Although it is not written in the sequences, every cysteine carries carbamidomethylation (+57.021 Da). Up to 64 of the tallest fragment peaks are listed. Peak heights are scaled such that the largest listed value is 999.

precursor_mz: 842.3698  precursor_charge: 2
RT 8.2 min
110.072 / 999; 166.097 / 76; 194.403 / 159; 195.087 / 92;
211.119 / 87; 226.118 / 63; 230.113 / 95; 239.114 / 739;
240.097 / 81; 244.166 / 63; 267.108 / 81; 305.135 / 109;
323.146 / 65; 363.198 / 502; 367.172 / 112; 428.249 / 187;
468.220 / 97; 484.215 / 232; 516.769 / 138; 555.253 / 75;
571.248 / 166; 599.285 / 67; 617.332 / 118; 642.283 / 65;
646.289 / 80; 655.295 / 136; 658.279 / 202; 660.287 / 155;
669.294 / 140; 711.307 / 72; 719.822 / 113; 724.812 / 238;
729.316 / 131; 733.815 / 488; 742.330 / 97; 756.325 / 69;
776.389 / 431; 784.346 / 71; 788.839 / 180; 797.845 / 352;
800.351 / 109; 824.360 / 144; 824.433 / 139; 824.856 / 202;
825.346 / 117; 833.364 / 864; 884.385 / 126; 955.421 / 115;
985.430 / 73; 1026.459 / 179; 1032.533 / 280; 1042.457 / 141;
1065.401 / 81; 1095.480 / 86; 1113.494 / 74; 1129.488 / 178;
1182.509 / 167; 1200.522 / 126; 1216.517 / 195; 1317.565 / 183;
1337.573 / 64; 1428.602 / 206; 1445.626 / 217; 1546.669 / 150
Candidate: HTQTSSGGQAASSHEQA
Conf.: near certain, 99%
Modifications: none
Molecular formula: C65H102N24O29
Share of listed intensity explained: 69%
From protein: Filaggrin (FLG, P20930)
Measured neutral mass: 1682.725 Da
Residues the ladder does not order: none
Annotated peaks: {"110.07": "imm H", "833.36": "precursor-H2O²⁺", "239.11": "b2", "733.82": "b15²⁺", "797.85": "b16²⁺", "724.81": "b15-H2O²⁺", "484.22": "y4", "1445.63": "y15", "1428.60": "y15-NH3", "658.28": "y6", "1216.52": "y13", "1317.57": "y14", "788.84": "b16-H2O²⁺", "1026.46": "b11", "1129.49": "y12", "1182.51": "b13-H2O", "571.25": "y5", "660.29": "b14-H2O²⁺", "1546.67": "y16", "1042.46": "y11", "669.29": "b14²⁺", "729.32": "y7", "884.39": "b9", "1200.52": "b13", "955.42": "b10", "367.17": "b3", "800.35": "y8", "468.22": "b4", "230.11": "internal TQ", "211.12": "a2", "1095.48": "b12-H2O", "267.11": "internal HE", "555.25": "b5", "1113.49": "b12", "985.43": "y10", "711.31": "y7-H2O", "756.33": "b8", "642.28": "b6", "1337.57": "b14"}

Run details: The sample was sourced from Homo sapiens. Conditions of this sample: material: saliva; clinical group: healthy; fraction: 6. For these spectra the fragmentation method was HCD.